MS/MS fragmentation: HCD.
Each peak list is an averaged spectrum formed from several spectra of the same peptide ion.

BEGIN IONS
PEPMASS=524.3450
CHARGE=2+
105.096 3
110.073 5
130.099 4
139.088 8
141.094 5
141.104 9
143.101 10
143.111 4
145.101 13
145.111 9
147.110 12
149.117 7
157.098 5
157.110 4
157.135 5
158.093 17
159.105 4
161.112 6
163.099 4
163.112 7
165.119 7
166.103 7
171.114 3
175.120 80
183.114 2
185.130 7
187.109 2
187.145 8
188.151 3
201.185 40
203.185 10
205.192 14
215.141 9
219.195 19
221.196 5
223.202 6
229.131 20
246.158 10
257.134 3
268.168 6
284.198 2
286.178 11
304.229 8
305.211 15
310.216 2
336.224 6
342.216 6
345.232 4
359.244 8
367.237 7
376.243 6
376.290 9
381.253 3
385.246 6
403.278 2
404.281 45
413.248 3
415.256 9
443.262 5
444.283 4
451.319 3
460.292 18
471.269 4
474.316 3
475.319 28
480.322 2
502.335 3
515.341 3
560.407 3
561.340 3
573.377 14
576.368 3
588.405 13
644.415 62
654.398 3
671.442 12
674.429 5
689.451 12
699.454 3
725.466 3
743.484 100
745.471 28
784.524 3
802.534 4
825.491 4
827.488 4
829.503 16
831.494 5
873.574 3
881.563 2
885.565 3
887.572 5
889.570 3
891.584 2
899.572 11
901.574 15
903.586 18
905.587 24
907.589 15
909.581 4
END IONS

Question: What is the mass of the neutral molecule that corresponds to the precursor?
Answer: That works out to 1046.675 Da: (m/z − 1.00728) × 2.

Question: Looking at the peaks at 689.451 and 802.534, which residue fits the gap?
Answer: A difference of 113.083 is observed; it matches leucine or isoleucine (L/I), residue mass 113.084.

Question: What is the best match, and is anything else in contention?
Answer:
- [iTRAQ8plex]-VAITIAR, 99%

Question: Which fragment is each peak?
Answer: y1 = 175.120, y6 = 644.415, b1 = 404.281, b2 = 475.319, y2-NH3 = 229.131, y4 = 460.292, y1-NH3 = 158.093, tag ion = 305.211, y5 = 573.377, b3 = 588.405, b4-H2O = 671.442, b4 = 689.451, int AIT = 286.178, y2 = 246.158, a1 = 376.290, y3 = 359.244, int AIT-H2O = 268.168, y3-NH3 = 342.216, y4-NH3 = 443.262, y1-H2O = 157.110, b5 = 802.534, a3 = 560.407, b5-H2O = 784.524, b6 = 873.574, precursor-H2O 2+ = 515.341